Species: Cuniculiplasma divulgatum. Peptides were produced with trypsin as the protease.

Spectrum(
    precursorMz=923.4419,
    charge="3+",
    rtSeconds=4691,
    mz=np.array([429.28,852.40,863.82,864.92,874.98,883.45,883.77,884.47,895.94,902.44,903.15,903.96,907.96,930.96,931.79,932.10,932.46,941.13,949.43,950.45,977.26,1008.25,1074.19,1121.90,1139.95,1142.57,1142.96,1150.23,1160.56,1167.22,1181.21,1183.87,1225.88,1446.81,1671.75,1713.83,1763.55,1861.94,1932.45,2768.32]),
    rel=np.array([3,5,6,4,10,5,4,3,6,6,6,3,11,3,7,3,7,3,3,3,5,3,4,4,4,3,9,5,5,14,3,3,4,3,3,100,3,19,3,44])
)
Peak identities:
852.40,y7
1671.75,y14
884.47,b9
2768.32,parent
Putative IDs: {"GIVTDGIEVVNPEDFSMIYVC(+57.02)GPEK": 0.60}